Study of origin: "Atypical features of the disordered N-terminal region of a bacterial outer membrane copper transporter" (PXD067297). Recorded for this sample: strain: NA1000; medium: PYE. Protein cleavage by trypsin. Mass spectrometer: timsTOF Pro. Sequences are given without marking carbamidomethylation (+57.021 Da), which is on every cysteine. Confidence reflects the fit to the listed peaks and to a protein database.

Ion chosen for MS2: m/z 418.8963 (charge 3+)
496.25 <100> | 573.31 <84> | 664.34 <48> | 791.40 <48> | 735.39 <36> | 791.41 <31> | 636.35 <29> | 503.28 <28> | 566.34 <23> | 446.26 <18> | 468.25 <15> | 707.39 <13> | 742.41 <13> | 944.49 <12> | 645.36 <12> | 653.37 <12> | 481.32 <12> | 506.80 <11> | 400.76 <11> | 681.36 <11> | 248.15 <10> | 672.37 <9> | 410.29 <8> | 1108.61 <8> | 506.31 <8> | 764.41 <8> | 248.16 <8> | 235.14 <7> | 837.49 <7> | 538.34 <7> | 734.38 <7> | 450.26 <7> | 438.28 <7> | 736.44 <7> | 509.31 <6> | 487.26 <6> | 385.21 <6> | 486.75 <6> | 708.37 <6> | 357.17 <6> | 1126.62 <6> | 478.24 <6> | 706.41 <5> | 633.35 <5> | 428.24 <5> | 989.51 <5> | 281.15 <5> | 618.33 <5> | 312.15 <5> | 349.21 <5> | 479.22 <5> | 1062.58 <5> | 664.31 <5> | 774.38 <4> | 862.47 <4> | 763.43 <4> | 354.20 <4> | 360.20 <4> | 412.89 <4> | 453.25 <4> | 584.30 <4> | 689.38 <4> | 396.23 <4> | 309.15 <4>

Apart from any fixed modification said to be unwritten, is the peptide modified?
No, none to report.

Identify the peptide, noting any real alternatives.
{"QDLRPAAGPTTK": "almost certain, 99%"}

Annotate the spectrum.
ion	m/z
y2	248.16
y3	349.21
b3	357.17
int. DLR	385.21
int. RPAA	396.23
precursor-H2O+++	412.89
int. LRPA	438.28
y4	446.26
b4-NH3	496.25
y5	503.28
y10++	506.31
y7	645.36
b6-NH3	664.34
b6	681.36
b7-H2O	734.38
b7-NH3	735.39
y8	742.41
b8-H2O	791.41
b10-H2O	989.51
y11-H2O	1108.61
y11	1126.62

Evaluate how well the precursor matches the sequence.
The calculated m/z equals 418.8982; accordingly, the error equals -4.6 ppm.